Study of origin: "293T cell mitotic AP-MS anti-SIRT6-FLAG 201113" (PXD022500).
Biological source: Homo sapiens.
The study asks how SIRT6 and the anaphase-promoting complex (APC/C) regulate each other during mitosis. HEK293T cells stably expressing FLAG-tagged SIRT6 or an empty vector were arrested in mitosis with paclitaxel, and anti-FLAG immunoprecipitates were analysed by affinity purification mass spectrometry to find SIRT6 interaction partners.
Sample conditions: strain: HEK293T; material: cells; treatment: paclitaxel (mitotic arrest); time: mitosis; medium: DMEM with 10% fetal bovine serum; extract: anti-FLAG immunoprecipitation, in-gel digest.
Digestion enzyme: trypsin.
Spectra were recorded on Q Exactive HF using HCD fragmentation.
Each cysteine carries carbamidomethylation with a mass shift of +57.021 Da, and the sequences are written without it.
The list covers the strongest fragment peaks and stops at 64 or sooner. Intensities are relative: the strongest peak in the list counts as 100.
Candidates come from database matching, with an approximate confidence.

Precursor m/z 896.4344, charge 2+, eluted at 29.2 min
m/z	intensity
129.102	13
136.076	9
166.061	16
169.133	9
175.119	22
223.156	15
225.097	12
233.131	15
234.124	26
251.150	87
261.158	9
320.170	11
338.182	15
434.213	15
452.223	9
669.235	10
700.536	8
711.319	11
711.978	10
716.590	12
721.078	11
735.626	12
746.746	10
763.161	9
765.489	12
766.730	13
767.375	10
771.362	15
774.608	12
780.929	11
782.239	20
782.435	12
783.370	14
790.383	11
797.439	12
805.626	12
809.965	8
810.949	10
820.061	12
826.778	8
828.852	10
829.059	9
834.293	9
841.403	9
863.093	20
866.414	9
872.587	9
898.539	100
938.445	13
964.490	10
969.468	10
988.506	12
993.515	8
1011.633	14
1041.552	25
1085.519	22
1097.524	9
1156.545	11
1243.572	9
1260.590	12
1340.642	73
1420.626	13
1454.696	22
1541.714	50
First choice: LHSNPSAFNIYCNVR
Assignment confidence: 99%
Close rivals: -
Elemental formula: C78H118N24O23S | Calculated monoisotopic mass: 1790.8522 Da | Explained intensity: 39% | Bonds covered: 9 of 14 | Organism: Homo sapiens | Precursor neutral mass: 1790.854 Da
Ion assignments: y1 at 175.119 | y5 at 711.319 | y7 at 938.445 | y8 at 1085.519 | y9 at 1156.545 | y10 at 1243.572 | y11 at 1340.642 | y12 at 1454.696 | y13 at 1541.714 | y13++ at 771.362 | b2 at 251.150 | b3 at 338.182 | b4 at 452.223 | b3-H2O at 320.170 | b4-H2O at 434.213 | a2 at 223.156 | imm. Y at 136.076